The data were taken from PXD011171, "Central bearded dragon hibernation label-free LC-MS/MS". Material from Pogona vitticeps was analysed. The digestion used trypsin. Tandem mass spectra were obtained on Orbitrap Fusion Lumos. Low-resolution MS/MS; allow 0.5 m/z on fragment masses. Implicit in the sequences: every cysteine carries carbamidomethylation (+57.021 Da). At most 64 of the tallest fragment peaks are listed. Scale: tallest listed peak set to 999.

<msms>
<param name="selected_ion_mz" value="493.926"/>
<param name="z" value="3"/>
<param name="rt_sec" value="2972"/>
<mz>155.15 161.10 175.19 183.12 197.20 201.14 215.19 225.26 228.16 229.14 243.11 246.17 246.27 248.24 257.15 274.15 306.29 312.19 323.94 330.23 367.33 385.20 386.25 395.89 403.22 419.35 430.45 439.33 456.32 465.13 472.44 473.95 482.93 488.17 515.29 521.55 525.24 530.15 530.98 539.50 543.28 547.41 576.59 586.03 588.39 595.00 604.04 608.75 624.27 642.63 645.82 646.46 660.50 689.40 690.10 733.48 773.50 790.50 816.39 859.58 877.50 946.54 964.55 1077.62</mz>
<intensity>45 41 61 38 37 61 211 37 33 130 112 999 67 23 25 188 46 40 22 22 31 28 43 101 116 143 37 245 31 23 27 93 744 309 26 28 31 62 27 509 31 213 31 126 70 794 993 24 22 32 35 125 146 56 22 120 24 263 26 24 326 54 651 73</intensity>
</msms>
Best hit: CIELSSGSVKLMR
Confidence in the match: 0.99
Other contenders: none
Chemical formula: C61H110N18O20S2; Intensity explained: 81%; From protein: Sodium/potassium-transporting ATPase subunit alpha (ATP1A3, A0ABM5ETC5); Protein positions: 463-475; Order not fixed by the main ion series: none
Assigned peaks: y1 175.19, y2 306.29, y3 419.35, y4 547.41, y5 646.46, y6 733.48, y6++ 367.33, y7 790.50, y7++ 395.89, y8 877.50, y8++ 439.33, y9 964.55, y9++ 482.93, y10 1077.62, y10++ 539.50, y11++ 604.04, y12++ 660.50, b2 274.15, b3 403.22, y7-NH3 773.50, y9-H2O 946.54, y9-H2O++ 473.95, y11-H2O++ 595.00, b3-H2O 385.20, b8-H2O 816.39, a2 246.17, precursor-H2O+++ 488.17